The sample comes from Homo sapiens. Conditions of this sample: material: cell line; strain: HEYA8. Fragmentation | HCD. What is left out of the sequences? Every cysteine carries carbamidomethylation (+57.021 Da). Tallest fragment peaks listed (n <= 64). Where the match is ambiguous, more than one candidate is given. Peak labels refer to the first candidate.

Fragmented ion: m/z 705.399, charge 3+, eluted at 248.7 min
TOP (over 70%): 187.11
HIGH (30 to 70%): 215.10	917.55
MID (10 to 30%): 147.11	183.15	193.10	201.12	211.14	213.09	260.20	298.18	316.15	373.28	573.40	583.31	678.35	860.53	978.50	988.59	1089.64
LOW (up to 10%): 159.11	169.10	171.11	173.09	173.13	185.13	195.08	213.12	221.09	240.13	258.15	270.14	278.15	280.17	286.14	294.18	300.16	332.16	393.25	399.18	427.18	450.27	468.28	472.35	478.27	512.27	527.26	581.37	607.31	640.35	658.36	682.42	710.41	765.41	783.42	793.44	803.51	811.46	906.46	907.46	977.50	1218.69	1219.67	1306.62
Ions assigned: 147.11 y1; 260.20 y2; 373.28 y3; 472.35 y4; 573.40 y5; 803.51 y7; 860.53 y8; 917.55 y9; 988.59 y10; 1089.64 y11; 1218.69 y12; 215.10 b2; 316.15 b3; 783.42 b8; 393.25 y7-H2O++; 450.27 y9-H2O++; 765.41 b8-H2O; 187.11 a2; 171.11 LG internal; 173.09 TA internal; 173.13 VT-CO internal; 183.15 PL-CO internal; 201.12 VT internal; 211.14 PL internal; 240.13 SLG-H2O internal; 258.15 SLG internal; 280.17 VTP-H2O internal; 298.18 VTP internal; 300.16 GIE internal; 332.16 VMT internal; 468.28 PLSLG internal; 581.37 PLSLGI internal
Possible identities:
1. DVTPLSLGIETAGGVMTVLIK [99%]
Mods: none | Chemical formula: C94H164N22O30S | Explained intensity: 68% | Backbone bonds with an ion: 14 of 20 | Protein: Heat shock cognate 71 kDa protein (HSPA8, P11142) | Location: 395-415 | Species: Homo sapiens | Residues the ladder does not order: D1-V2, P4-G8, V15-M16
Further peaks fit a co-eluting peptide: GYTSWAIGLSVADLAESIMK (3+), giving 221.09 b2; 278.15 y2; 478.27 y4; 607.31 y5; 678.35 y6; 906.46 y8; 977.50 y9